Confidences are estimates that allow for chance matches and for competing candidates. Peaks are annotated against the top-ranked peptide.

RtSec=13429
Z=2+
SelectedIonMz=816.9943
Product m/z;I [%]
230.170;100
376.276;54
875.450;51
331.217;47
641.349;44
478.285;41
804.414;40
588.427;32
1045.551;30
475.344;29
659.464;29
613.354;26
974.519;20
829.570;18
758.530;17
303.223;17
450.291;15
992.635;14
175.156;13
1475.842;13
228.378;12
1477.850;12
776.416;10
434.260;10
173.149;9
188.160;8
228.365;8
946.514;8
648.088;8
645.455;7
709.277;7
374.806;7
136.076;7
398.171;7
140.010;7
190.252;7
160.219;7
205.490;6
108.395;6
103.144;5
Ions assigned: 376.28 y1, 475.34 y2, 588.43 y3, 659.46 y4, 758.53 y5, 829.57 y6, 992.64 y7, 331.22 b1, 478.29 b2, 641.35 b3, 804.41 b4, 875.45 b5, 974.52 b6, 1045.55 b7, 303.22 a1, 450.29 a2, 613.35 a3, 776.42 a4, 398.17 int YYA, 136.08 imm. Y, 230.17 tag ion
Rank 1: (tmt)-TFYYAVALVK(tmt)
Estimated probability: 0.99
Modified residues: a TMT 6/10/11-plex tag on the N-terminus and a TMT 6/10/11-plex tag on K10
Elemental formula: C75[13C]8H127N13[15N]2O18
Calculated monoisotopic mass: 1631.9693 Da
Bond coverage: 9 of 9
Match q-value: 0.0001
Measured neutral mass: 1631.974 Da
Order not fixed by the main ion series: none

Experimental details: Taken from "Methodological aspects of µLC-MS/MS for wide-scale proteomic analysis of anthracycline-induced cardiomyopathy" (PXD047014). This one is from Oryctolagus cuniculus. Recorded for this sample: strain: New Zealand White; material: left ventricular myocardium; tmt channels: daunorubicin-treated and saline control, 3 animals each. Proteins were digested with trypsin. MS instrument: Q Exactive | fragmentation: HCD.